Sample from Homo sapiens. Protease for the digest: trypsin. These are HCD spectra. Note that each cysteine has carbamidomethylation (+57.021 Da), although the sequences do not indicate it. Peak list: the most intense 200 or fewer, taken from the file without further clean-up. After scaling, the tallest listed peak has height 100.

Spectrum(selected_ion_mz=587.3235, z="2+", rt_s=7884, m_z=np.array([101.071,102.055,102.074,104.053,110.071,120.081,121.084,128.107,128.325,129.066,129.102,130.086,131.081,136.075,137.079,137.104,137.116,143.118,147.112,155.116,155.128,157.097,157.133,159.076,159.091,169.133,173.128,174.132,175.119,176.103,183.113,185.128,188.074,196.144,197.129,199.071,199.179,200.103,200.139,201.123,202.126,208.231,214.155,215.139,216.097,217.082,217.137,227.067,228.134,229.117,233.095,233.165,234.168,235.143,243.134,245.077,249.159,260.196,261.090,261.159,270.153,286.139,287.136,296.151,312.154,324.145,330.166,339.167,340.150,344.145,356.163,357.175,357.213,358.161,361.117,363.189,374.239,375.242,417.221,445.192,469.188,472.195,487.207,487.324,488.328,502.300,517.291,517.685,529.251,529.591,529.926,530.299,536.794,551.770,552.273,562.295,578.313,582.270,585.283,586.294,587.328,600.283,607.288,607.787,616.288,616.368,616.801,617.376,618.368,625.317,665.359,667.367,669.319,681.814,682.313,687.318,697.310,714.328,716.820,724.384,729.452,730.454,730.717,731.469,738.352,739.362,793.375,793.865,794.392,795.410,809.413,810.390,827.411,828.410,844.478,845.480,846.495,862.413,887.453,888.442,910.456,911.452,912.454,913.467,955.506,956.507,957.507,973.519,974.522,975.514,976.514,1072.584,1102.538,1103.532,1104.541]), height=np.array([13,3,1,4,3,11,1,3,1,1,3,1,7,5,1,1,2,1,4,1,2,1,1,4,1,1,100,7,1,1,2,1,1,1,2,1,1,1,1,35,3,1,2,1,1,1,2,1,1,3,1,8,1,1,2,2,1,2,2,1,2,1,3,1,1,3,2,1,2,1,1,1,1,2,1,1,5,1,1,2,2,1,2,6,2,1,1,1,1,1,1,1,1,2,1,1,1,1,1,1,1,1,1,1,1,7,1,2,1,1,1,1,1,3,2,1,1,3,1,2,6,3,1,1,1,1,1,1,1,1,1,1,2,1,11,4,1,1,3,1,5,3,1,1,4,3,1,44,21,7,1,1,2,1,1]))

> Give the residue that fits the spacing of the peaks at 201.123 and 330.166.
Here the gap is 129.043, a match for glutamate (E) with its residue mass of 129.043.

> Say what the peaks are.
y1 +K = 147.112, y2 +I = 260.196, y3 +N = 374.239, y4 +L = 487.324, y5 +E = 616.368, y6 +L = 729.452, y7 +D = 844.478, y8 +E = 973.519, y9 +V = 1072.584, y9^2+ = 536.794, b2 +TV = 201.123, b3 +E = 330.166, b4 +D = 445.192, b6 +LE = 687.318, y1-H2O = 129.102, y1-NH3 = 130.086, y3-NH3 = 357.213, y8-H2O = 955.506, b2-H2O = 183.113, b3-H2O = 312.154, a2 = 173.128, p-H2O^2+ = 578.313, LN-CO internal = 200.139, LE-CO internal = 215.139, ED-CO internal = 217.082, ED-H2O internal = 227.067, LN internal = 228.134, VE internal = 229.117, LE internal = 243.134, ED internal = 245.077, ELN-H2O internal = 339.167, EDL-H2O internal = 340.150, VED internal = 344.145, ELN internal = 357.175, EDL internal = 358.161, imm. E = 102.055, a2 isotope = 174.132, b2 isotope = 202.126, y3 isotope = 375.242, y4 isotope = 488.328, y5 isotope = 617.376, y6 isotope = 730.454, y7 isotope = 845.480, y8-H2O isotope = 956.507, y8-H2O 2nd isotope = 957.507, y8 isotope = 974.522

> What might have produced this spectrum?
TVEDLELNIK 99%

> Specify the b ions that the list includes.
b2, b3, b4 and b6.

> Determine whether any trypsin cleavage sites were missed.
There are none.